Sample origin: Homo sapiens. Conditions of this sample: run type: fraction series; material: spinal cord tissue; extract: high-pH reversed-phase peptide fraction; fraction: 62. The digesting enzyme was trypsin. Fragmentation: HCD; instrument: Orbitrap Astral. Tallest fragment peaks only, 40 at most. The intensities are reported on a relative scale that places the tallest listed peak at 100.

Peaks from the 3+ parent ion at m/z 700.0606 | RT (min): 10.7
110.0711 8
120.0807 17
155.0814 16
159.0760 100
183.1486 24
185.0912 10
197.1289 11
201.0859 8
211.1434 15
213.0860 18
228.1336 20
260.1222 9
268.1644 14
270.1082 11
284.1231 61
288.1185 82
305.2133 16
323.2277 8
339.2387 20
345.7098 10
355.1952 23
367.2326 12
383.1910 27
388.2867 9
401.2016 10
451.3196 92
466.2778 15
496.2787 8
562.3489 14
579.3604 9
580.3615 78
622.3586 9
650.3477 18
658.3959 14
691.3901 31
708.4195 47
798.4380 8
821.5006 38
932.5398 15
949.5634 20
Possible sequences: {"SAELPDAVGPIVQLQEK(tmtpro)": "99%"}
Precursor error: -2.0 ppm | Intensity explained: 85% | Source protein: KH domain-containing RNA-binding protein QKI (QKI, Q96PU8) | Location: 69-85 | Species: Homo sapiens | Neutral mass: 2097.160 Da
Marked peaks: internal GP = 155.0814, b2 = 159.0760, internal LP-CO = 183.1486, internal PD-CO = 185.0912, internal AE = 201.0859, internal LP = 211.1434, internal PD = 213.0860, internal VQ = 228.1336, a3 = 260.1222, internal GPI = 268.1644, b3-H2O = 270.1082, internal PDA = 284.1231, b3 = 288.1185, cleaved tag = 305.2133, y3-H2O²⁺ = 345.7098, internal VGPI = 367.2326, b4-H2O = 383.1910, b4 = 401.2016, y1 = 451.3196, y5-H2O²⁺ = 466.2778, y2-H2O = 562.3489, y2 = 580.3615, y9²⁺ = 658.3959, y3-NH3 = 691.3901, y3 = 708.4195, y4 = 821.5006, y5-NH3 = 932.5398, y5 = 949.5634